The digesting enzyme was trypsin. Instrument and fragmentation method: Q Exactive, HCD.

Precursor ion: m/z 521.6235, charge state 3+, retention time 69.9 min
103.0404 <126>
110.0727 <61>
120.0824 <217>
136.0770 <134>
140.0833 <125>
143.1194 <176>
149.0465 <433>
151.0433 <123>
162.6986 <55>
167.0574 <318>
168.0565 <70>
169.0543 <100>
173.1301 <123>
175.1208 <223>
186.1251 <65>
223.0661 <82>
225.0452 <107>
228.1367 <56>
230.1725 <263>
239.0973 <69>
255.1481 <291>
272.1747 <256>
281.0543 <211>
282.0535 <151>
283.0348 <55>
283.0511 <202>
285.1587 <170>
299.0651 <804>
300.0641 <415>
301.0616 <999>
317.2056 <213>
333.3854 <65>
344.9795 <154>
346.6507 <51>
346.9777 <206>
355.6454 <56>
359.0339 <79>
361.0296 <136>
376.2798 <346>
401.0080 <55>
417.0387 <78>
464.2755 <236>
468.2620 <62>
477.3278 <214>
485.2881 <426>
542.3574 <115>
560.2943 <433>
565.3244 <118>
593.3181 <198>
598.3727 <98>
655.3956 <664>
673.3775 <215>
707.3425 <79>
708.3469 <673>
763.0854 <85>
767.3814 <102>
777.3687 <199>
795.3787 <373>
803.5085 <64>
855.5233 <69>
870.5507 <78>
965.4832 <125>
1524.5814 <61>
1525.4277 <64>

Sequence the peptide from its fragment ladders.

Precursor m/z 521.6235, charge 3+, neutral mass 1561.849 Da.

y-ion series, C-terminus onward, starting at 19.018 (water plus a proton):
y1 175.1208: +156.1030 = R
y2 272.1747: +97.0539 = P
y4 485.2881: +213.1134 = possibly G + R, or N + V (order not shown)
y5 598.3727: +113.0846 = L/I
y6 655.3956: +57.0229 = G
How far from the last y ion to MH+? 907.46 = residues left unassigned

Starting from a proton (1.007), the b series reads from the N-terminus:
b1 317.2056: +316.1983 = S with the terminal +229.16
b2 464.2755: +147.0699 = F
b3 593.3181: +129.0426 = E
b4 708.3469: +115.0288 = a mass that would fit D
b5 795.3787: +87.0318 = S
b7 965.4832: +170.1045 = possibly A + V, or G + L/I (order not shown)

Given the precursor mass, the b ion at 795.3787 and the y ion at 655.3956 break bonds that are 113.09 apart: L/I

Reading, N- to C-terminus: (+229.16)-SFE[gap 115.0288]SLGL[gap 213.1134]PR (unresolved stretches are given as masses). L = Leu or Ile.

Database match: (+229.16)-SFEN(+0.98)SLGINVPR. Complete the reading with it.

- N(+0.98): calculated 115.027, observed 115.0288
- NV: calculated 213.111, observed 213.1134
Whole peptide: calculated 1561.830 Da, measured 1561.849.

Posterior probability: 99%
Fragment matches:
175.12 y1 +R
272.17 y2 +P
186.13 y3++ +V
485.29 y4 +N
598.37 y5 +I
655.40 y6 +G
317.21 b1 +(+229.16)-S
464.28 b2 +F
593.32 b3 +E
708.35 b4 +N(+0.98)
795.38 b5 +S
965.48 b7 +LG
255.15 y2-NH3
468.26 y4-NH3
777.37 b5-H2O
565.32 a3
767.38 a5
285.16 internal GIN
120.08 immonium F
230.17 cleaved tag